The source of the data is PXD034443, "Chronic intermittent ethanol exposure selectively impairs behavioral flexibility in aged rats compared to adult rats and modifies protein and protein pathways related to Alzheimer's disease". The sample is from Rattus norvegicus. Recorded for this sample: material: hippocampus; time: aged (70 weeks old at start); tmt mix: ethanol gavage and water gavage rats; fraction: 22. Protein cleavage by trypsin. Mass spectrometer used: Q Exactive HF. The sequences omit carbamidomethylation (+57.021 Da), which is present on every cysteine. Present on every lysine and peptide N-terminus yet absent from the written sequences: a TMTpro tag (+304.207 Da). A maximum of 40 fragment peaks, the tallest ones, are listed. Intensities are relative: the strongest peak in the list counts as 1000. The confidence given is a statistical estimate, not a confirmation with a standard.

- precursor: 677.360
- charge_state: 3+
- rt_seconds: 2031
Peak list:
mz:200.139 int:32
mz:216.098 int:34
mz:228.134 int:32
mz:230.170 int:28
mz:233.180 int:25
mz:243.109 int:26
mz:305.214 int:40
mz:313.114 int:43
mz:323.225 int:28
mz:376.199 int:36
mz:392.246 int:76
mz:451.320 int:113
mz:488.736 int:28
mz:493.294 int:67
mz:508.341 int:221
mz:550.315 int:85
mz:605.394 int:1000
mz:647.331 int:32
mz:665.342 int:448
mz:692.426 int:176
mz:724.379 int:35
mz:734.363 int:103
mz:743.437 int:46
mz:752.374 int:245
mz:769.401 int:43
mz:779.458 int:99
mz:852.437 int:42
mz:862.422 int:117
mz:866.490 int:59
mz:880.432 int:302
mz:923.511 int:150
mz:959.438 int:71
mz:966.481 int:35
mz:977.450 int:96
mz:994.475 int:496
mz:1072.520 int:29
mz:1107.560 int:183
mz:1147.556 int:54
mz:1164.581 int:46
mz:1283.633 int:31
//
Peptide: STGDSQNLGSSSPGK
Confidence: 0.99
Modifications: only the fixed ones; Elemental formula: C71[13C]14H142N20[15N]4O32; Backbone bonds with an ion: 14 of 14; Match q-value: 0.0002; Measured neutral mass: 2029.058 Da; Order taken from the database: none
Peak identities: {"200.14": "int. NL-CO", "216.10": "int. SQ", "228.13": "int. NL", "243.11": "int. QN", "305.21": "cleaved tag", "392.25": "b1", "451.32": "y1", "493.29": "b2", "508.34": "y2", "550.32": "b3", "605.39": "y3", "647.33": "b4-H2O", "665.34": "b4", "692.43": "y4", "724.38": "a5", "734.36": "b5-H2O", "752.37": "b5", "779.46": "y5", "852.44": "a6", "862.42": "b6-H2O", "866.49": "y6", "880.43": "b6", "923.51": "y7", "966.48": "a7", "977.45": "b7-NH3", "994.48": "b7", "1107.56": "b8", "1147.56": "b9-NH3", "1164.58": "b9"}